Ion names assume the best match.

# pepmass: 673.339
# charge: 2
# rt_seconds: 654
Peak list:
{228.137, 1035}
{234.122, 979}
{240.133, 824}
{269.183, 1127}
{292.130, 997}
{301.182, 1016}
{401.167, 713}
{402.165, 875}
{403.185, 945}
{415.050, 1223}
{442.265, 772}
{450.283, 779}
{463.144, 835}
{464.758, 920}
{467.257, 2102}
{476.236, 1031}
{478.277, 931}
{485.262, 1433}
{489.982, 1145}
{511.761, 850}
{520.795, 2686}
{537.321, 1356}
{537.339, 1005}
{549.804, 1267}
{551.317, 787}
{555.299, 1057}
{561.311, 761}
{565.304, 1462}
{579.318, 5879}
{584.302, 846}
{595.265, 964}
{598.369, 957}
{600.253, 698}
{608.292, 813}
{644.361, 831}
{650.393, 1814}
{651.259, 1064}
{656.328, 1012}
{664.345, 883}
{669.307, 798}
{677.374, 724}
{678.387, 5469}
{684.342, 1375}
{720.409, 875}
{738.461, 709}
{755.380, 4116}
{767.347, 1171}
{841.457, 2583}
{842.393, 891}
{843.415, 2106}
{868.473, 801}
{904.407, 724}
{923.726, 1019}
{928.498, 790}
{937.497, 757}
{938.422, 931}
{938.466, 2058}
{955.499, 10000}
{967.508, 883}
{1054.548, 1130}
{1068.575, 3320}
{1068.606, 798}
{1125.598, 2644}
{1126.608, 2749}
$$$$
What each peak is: 767.35 -> y7 | 904.41 -> y8 | 442.27 -> b5 | 579.32 -> b6 | 678.39 -> b7 | 841.46 -> b8 | 955.50 -> b9 | 1068.58 -> b10 | 1125.60 -> b11 | 651.26 -> y6-NH3 | 608.29 -> y12-NH3^2 | 240.13 -> b3-H2O | 561.31 -> b6-H2O | 937.50 -> b9-H2O | 938.47 -> b9-NH3 | 650.39 -> a7 | 664.35 -> precursor-H2O^2 | 1126.61 -> b11+i
First choice: LSGALHVYNLGSD (prob. 99%)
Formula: C59H92N16O20 | Calculated mass: 1344.6674 Da | Share of listed intensity explained: 46% | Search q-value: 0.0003 | Neutral mass: 1344.663 Da

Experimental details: Digest: trypsin.